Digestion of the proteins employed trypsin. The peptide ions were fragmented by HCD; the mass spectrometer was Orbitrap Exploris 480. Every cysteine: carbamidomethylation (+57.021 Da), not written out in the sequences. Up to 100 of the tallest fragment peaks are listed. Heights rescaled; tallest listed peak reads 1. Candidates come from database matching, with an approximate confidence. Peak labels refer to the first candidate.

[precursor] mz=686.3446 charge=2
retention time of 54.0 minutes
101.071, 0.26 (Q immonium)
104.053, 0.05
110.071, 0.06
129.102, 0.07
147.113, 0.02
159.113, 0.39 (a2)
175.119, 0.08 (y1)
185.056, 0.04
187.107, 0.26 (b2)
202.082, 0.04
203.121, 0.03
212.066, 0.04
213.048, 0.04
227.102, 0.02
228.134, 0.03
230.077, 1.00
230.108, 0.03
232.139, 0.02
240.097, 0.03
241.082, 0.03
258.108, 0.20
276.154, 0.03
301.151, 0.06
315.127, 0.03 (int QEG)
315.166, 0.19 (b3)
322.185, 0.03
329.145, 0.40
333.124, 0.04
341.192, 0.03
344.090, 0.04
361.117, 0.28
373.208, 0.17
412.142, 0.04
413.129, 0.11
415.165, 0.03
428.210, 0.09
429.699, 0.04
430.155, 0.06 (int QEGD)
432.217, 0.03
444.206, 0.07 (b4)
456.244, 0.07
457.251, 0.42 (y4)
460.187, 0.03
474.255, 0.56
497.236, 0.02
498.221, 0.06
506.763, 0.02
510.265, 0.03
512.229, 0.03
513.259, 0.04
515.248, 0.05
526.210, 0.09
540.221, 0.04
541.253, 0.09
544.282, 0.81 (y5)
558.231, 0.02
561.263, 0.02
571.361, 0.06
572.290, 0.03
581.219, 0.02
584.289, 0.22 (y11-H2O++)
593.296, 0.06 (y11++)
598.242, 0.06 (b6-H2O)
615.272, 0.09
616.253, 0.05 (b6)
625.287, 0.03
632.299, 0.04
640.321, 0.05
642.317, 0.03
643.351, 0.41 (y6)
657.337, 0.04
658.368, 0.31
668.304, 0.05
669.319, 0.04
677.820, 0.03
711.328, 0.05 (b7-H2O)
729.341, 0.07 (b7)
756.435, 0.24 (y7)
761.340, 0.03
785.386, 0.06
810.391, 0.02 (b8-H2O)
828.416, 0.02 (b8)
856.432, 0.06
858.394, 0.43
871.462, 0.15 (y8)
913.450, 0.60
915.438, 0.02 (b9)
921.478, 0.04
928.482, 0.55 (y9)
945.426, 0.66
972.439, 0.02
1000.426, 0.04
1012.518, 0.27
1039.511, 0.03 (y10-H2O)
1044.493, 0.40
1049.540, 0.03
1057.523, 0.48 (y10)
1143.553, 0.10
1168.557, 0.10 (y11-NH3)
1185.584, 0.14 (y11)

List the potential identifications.
  SVQEGDLVSPGQR, 99%
Another precursor seems to contribute: DNMVGAQFHPEK (2+, m/z 686.82): y1 147.113, b2 230.077, y2 276.154, b3 361.117, y3 373.208, b4 460.187, y4 510.265, y5 657.337, y7 856.432, y8 913.450, b9 1000.426, y9 1012.518, y10 1143.553